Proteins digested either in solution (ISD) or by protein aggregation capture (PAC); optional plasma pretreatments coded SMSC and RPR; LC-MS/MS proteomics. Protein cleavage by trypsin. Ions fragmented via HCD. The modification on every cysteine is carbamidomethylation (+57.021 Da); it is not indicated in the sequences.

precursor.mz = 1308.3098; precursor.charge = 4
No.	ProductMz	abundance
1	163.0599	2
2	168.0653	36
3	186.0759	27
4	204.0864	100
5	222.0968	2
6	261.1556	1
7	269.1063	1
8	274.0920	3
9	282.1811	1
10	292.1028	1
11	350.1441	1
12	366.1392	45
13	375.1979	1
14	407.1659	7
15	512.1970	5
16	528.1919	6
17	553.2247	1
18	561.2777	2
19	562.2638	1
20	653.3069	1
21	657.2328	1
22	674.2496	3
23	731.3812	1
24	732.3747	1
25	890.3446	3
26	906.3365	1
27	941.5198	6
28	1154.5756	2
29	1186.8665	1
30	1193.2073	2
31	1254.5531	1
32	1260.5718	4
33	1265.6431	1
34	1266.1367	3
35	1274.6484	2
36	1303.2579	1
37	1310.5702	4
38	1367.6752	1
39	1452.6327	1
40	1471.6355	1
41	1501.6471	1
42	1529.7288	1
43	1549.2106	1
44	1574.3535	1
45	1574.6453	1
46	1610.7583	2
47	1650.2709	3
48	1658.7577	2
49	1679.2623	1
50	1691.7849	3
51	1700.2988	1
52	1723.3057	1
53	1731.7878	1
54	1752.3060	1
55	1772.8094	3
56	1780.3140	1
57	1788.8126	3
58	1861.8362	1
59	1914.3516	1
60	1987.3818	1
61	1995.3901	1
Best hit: no confident match
Measured neutral mass: 5229.210 Da